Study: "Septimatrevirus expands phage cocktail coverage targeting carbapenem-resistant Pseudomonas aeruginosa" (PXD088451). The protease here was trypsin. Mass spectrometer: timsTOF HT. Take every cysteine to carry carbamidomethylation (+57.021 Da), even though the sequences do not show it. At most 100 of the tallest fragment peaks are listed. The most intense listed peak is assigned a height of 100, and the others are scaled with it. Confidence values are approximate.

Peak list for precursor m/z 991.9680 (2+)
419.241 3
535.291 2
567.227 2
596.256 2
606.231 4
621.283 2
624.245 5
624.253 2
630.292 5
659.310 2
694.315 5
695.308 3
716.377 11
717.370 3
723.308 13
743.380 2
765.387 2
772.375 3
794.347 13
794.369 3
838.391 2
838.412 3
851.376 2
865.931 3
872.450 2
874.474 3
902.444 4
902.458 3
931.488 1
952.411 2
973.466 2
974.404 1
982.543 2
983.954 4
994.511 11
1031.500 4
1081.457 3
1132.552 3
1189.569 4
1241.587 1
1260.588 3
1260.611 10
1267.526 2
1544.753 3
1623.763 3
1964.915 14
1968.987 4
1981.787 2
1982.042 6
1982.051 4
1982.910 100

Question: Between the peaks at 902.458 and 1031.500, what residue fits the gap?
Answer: Subtraction gives 129.042, which matches the residue mass of glutamate (E) (129.043).

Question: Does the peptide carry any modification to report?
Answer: No reportable modification.

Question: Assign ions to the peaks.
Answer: 419.24: y3, 716.38: y6, 902.46: y7, 1031.50: y8, 1132.55: y9, 1189.57: y10, 1260.61: y11, 1544.75: y15, 838.39: y16^2+, 567.23: b6, 624.25: b7, 723.31: b8, 794.35: b9, 851.38: b10, 952.41: b11, 1081.46: b12, 1267.53: b13, 606.23: b7-H2O, 1982.91: p

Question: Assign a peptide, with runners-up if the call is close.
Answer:
#1 SGYMGAGVAGTEWPAEMLR, probability 99%

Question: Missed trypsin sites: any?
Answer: Missed sites: 0.

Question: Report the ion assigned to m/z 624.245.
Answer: At m/z 624.245: b7, corresponding to the first 7 residues (SGYMGAG), charge 1+.